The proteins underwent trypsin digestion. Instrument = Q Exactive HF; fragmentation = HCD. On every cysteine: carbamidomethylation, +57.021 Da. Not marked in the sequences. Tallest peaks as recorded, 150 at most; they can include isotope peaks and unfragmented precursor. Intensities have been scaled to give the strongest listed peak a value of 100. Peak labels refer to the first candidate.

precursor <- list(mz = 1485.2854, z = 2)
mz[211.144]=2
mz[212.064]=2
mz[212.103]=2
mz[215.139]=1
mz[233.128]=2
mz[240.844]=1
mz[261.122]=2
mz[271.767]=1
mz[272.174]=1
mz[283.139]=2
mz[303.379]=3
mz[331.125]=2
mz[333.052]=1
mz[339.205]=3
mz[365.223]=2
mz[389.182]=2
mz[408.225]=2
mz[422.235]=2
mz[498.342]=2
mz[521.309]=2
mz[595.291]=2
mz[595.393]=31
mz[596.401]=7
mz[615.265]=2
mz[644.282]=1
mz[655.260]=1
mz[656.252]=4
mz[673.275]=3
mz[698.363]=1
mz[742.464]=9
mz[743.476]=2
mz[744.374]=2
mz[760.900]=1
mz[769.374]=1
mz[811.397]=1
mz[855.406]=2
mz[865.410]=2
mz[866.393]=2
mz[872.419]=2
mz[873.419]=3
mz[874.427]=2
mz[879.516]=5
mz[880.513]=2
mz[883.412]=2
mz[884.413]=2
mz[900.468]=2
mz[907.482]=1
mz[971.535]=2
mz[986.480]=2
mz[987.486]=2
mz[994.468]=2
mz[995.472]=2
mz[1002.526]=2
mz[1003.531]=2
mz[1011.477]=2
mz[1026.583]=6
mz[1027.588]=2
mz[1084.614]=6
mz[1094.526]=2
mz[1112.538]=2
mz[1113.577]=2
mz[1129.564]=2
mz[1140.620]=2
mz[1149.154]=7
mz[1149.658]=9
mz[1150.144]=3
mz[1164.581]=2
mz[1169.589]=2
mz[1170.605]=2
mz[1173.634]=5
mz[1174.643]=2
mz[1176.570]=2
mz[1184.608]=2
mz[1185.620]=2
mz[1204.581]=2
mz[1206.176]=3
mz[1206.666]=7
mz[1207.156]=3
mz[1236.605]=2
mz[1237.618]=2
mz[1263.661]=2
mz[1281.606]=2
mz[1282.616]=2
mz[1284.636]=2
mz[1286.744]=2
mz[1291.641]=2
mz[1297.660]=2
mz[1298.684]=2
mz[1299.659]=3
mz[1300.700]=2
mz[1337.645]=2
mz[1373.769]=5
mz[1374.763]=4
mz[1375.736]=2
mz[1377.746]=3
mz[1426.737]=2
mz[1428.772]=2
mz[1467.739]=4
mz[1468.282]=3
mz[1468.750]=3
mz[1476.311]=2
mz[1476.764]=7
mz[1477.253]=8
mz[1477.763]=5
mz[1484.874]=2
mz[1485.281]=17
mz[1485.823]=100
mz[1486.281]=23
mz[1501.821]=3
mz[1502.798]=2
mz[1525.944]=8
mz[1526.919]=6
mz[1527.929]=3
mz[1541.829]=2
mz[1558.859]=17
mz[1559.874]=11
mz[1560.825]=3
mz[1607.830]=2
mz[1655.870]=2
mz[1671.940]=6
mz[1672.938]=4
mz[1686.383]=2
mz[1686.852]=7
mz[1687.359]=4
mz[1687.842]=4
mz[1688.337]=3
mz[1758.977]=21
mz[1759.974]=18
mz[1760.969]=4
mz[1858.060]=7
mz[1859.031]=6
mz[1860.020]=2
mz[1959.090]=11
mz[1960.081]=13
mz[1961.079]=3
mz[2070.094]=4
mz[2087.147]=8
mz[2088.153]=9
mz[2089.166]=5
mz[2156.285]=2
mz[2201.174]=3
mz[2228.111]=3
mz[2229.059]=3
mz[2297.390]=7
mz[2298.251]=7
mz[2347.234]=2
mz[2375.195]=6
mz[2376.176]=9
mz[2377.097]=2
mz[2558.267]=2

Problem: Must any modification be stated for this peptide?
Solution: No, there is none to report.

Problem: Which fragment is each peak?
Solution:
  595.393 y5
  1758.977 y15
  1759.974 y15 13C
  1485.281 precursor(2+)
  1558.859 y13
  1960.081 y17 13C
  1559.874 y13 13C
  1959.090 y17
  2088.153 y18 13C
  742.464 y6
  1149.658 y20(2+) 13C
  1477.253 precursor-NH3(2+) 13C
  2087.147 y18
  1476.764 precursor-NH3(2+)
  596.401 y5 13C
  1149.154 y20(2+)
  1858.060 y16
  1026.583 y8
  2375.195 b21
  1671.940 y14
  1477.763 precursor-NH3(2+) 13C2
  879.516 y7
  1373.769 y11
  1173.634 y9
  2089.166 y18 13C2
  656.252 b6-NH3
  1760.969 y15 13C2
  1672.938 y14 13C
  2070.094 y18-NH3
  1374.763 y11 13C
  1961.079 y17 13C2
  1206.176 y21(2+)
  673.275 b6
  2228.111 b20
  1501.821 y12
  339.205 internal PIQ
  880.513 y7 13C
  883.412 b8
  1027.588 y8 13C
  1174.643 y9 13C
  1236.605 b22(2+)
  1286.744 y10
  1541.829 y13-NH3
  1094.526 b10-H2O
  995.472 b9-NH3 13C
  212.103 internal NP
  1011.477 b9
  498.342 y4
  331.125 b3
  1281.606 b12-NH3
  994.468 b9-NH3
  1112.538 b10
  1140.620 y20-NH3(2+)
  865.410 b8-H2O
  1263.661 y22(2+)
  866.393 b8-NH3
  211.144 internal PI
  884.413 b8 13C
  971.535 y17-NH3(2+)
  1282.616 b12-NH3 13C
  655.260 b6-H2O

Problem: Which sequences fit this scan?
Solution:
1. SENLDNPIQTVSLGQSLFFHFPPLLR: 99%

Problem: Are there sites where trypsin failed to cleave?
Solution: None were missed.

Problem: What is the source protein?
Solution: BOS complex subunit NOMO1 (NOMO1, Q15155), residues 1080 to 1105; it is shared, with other genes numbering 2.